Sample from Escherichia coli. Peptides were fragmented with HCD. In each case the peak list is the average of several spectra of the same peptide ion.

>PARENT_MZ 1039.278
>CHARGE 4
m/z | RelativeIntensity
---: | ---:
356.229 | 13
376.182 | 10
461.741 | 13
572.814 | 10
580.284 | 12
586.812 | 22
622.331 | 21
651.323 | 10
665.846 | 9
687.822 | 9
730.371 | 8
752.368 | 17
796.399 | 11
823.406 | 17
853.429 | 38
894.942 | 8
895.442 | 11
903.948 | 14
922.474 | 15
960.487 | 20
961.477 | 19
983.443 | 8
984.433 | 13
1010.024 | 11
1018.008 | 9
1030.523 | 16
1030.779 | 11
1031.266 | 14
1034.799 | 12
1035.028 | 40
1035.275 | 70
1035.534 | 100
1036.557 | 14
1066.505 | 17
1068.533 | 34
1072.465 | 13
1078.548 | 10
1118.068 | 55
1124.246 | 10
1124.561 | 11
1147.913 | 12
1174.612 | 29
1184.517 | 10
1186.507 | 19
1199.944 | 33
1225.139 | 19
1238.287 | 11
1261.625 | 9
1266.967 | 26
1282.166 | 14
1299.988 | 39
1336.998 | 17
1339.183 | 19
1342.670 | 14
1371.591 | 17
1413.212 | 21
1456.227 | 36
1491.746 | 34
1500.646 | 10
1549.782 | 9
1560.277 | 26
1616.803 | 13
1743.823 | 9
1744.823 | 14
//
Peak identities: precursor-NH3++++ 2nd isotope (1035.534) | precursor-NH3++++ isotope (1035.275) | y22++ (1118.068) | precursor-NH3++++ (1035.028) | y38+++ (1299.988) | b16++ (853.429) | y28++ (1456.227) | y21++ (1068.533) | y29++ (1491.746) | y23++ (1174.612) | y30++ (1560.277) | y37+++ (1266.967) | b11++ (586.812) | b12++ (622.331) | b18++ (960.487) | y26++ (1339.183) | b23++ (1225.139) | y8 (752.368) | y11 (1066.505) | y9 (823.406) | b9 (922.474) | y39+++ (1342.670) | y25++ (1282.166) | b17++ (903.948) | b3 (356.229) | b9++ (461.741) | y31++ (1616.803) | y6 (580.284) | b17-NH3++ (895.442) | b15++ (796.399) | b19++ (1010.024) | y7 (651.323) | y20++ (1018.008) | b13++ (665.846) | b17-H2O++ (894.942) | b14-H2O++ (730.371)
Best match: KQVSDGVAHIHASFNNTIVTITDRQGNALGWATAGGSGFR 0.99
Molecular formula: C180H281N57O57
Theoretical neutral mass: 4153.0842 Da
Matched intensity: 70%
Stretches of unproven order: S4-H9, I21-D23, R24-L29, G30-W31, G35-R40